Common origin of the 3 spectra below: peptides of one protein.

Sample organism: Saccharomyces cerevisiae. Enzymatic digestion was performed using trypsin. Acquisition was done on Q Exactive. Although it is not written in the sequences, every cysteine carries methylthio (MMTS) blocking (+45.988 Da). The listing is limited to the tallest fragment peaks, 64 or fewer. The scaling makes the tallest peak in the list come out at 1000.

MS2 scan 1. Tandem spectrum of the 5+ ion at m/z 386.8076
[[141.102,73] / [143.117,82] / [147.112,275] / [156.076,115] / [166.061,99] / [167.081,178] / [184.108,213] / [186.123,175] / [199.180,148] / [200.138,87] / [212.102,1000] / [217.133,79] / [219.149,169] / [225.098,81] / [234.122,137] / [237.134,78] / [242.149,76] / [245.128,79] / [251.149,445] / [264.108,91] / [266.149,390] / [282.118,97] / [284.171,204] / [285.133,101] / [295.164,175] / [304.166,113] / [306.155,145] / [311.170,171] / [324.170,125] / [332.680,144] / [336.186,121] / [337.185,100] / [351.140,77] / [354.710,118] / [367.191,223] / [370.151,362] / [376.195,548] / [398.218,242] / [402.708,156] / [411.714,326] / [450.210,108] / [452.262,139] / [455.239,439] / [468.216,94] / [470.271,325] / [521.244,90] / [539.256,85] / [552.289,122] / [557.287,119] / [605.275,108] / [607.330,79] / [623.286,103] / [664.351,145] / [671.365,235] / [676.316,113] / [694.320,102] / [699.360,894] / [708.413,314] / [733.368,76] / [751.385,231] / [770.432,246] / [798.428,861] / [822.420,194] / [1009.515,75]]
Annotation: 147.112 y1, 184.108 int(PN-CO), 212.102 int(PN), 217.133 int(PF-CO), 225.098 int(HS), 237.134 int(VH), 245.128 int(PF), 251.149 b2, 264.108 int(SGH-H2O), 282.118 int(SGH), 284.171 y2, 285.133 int(HF), 295.164 y5-H2O++, 304.166 y5++, 311.170 int(VPN), 332.680 y6++, 367.191 y7-H2O++, 376.195 y7++, 398.218 b3, 402.708 y8-H2O++, 411.714 y8++, 452.262 y4-H2O, 455.239 b4, 470.271 y4, 552.289 b5, 607.330 y5, 664.351 y6, 671.365 a6, 699.360 b6, 733.368 y7-H2O, 751.385 y7, 770.432 a7, 798.428 b7, 822.420 y8, 1009.515 b9
Candidate: LHFGPFVPNVASGHSVHK
Posterior probability: 0.99

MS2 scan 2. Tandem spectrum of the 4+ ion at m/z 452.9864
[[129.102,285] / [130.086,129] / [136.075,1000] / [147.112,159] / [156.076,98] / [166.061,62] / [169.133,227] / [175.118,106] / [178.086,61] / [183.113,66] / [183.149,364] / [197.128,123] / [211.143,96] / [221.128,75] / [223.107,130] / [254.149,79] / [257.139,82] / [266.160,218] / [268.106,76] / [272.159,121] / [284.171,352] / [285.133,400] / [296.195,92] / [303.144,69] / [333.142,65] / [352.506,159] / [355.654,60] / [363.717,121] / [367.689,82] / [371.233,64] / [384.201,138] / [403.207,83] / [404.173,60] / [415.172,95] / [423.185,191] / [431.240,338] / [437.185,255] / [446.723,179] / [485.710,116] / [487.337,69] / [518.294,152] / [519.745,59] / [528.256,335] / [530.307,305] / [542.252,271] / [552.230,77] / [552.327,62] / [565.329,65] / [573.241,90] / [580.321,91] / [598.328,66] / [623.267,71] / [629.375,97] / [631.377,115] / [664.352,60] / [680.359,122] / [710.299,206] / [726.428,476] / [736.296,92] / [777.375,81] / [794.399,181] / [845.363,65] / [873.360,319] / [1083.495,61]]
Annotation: 129.102 y1-H2O, 130.086 y1-NH3, 136.075 immonium Y, 147.112 y1, 169.133 int(PV-CO), 183.149 int(PL-CO), 197.128 int(PV), 211.143 int(PL), 223.107 a2, 257.139 int(FH-CO), 266.160 y2-H2O, 284.171 y2, 285.133 int(FH), 296.195 int(PVV), 363.717 y6++, 384.201 int(VFH), 415.172 int(HNY), 431.240 y3, 437.185 b7++, 485.710 b8++, 530.307 y4, 542.252 b9++, 552.230 int(HNYH), 573.241 b5, 580.321 int(PVVFH), 629.375 y5, 726.428 y6, 736.296 b6, 845.363 a7, 873.360 b7, 1083.495 b9
Candidate: YSAHNYHPLPVVFHK
Posterior probability: 0.99

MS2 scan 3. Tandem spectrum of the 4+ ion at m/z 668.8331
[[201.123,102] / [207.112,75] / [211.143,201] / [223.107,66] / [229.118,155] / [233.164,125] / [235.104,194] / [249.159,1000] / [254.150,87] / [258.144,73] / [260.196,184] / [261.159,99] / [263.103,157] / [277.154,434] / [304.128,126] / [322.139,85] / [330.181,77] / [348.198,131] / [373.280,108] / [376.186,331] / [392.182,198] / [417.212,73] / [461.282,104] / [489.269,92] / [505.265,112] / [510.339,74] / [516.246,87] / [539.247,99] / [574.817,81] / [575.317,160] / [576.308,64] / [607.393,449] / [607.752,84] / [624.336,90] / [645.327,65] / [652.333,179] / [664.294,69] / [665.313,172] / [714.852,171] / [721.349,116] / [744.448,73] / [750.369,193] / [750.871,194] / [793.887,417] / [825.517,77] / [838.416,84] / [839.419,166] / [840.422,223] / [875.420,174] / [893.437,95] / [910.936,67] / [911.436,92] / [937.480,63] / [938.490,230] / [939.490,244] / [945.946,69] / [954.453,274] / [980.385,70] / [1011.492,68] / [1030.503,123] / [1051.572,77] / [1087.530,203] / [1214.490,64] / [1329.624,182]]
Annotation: 201.123 int(LS), 229.118 int(LD), 233.164 int(FL-CO), 249.159 a2, 258.144 int(SAV), 260.196 y2, 261.159 int(FL), 263.103 int(DF), 277.154 b2, 304.128 int(SAY-H2O), 322.139 int(SAY), 373.280 y3, 376.186 int(LDF), 392.182 int(YLD), 489.269 int(LDFL), 505.265 b4, 510.339 y4, 539.247 int(YLDF), 607.393 y5, 624.336 a5, 652.333 b5, 665.313 y11++, 714.852 y12++, 744.448 y6, 750.369 y13++, 750.871 y13++ isotope, 793.887 y14++, 875.420 y15++, 893.437 y7, 910.936 y16++, 911.436 y16++ isotope, 945.946 y17-NH3++, 954.453 y17++, 1030.503 y8, 1087.530 y9, 1329.624 y11
Candidate: LYLDFLSAYSAVNQGHCHPHIIK
Posterior probability: 0.99

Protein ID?
Ornithine aminotransferase (CAR2, P07991).

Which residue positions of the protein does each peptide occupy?
YSAHNYHPLPVVFHK (18-32), LYLDFLSAYSAVNQGHCHPHIIK (45-67), LHFGPFVPNVASGHSVHK (164-181).

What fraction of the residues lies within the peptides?
13% of the sequence (56 out of 424 residues).